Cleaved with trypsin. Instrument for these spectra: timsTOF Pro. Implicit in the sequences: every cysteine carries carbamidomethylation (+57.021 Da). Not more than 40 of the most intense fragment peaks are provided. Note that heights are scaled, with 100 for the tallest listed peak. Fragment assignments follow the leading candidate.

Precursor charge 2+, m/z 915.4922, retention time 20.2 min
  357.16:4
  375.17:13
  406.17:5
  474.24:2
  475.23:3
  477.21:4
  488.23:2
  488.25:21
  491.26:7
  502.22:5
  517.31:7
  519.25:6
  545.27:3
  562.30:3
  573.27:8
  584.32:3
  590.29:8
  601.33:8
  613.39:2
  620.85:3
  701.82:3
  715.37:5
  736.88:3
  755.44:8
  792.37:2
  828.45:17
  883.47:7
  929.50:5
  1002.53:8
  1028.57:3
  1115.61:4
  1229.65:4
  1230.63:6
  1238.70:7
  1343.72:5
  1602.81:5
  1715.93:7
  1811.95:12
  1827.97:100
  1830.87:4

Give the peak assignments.
488.25 → b(4)+
828.45 → y(8)+
375.17 → b(3)+
1002.53 → b(9)+
601.33 → b(5)+
883.47 → b(8)-H2O+
1715.93 → y(16)+
517.31 → y(5)+
715.37 → b(6)+
929.50 → y(9)+
357.16 → b(3)-H2O+
1229.65 → y(12)+
1115.61 → y(11)+
1028.57 → y(10)+

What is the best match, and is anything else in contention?
NPYIINSVTPVDALASR (confidence 0.99)

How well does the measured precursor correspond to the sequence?
The computed m/z is 915.4914; the error is therefore +0.8 ppm.

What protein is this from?
Endoplasmic reticulum transmembrane protein 2 (YET2, Q04210), residues 81 to 97.